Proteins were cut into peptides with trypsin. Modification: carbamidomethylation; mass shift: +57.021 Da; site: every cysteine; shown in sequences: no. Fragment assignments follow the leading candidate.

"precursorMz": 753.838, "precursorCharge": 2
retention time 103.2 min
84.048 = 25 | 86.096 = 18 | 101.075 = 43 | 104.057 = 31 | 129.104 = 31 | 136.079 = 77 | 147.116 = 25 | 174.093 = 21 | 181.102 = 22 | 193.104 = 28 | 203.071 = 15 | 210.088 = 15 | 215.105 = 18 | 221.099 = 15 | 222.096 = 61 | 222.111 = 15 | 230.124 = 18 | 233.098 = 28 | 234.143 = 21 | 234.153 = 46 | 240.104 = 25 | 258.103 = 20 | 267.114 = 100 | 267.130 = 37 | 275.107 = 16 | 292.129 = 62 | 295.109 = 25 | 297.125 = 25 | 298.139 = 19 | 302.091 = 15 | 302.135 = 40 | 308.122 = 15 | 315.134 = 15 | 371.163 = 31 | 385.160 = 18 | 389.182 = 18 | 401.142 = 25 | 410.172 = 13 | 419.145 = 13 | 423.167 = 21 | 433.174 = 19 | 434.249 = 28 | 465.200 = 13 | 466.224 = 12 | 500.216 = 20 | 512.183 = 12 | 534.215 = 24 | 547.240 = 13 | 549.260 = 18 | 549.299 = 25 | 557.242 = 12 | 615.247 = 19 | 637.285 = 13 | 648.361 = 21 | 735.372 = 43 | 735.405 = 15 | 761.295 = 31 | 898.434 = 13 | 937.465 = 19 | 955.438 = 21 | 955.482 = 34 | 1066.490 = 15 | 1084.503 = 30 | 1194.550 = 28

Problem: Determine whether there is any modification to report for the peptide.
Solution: The answer is no.

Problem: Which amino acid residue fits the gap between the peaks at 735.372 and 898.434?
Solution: The gap amounts to 163.062; the matching residue is tyrosine (Y) at residue mass 163.063.

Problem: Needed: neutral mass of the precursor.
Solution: The expression (m/z − 1.00728) × 2 evaluates to 1505.661 Da.

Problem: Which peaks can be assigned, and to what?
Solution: Imm-L/I = 86.096 | y2 = 234.143 | a2 = 267.114 | b2 = 295.109 | int. GYS = 308.122 | b3 = 423.167 | y4 = 434.249 | y6 = 648.361 | y7 = 735.372 | y8 = 898.434 | y9-H2O = 937.465 | y9 = 955.482 | y10-H2O = 1066.490 | y10 = 1084.503 | y11-H2O = 1194.550

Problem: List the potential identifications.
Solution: MYQEGYSVDSISK (confident, 99%)

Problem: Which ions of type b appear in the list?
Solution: b2 and b3.

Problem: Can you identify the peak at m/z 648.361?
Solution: m/z 648.361 is assigned as y6, that is, the last 6 residues (VDSISK), charge 1+.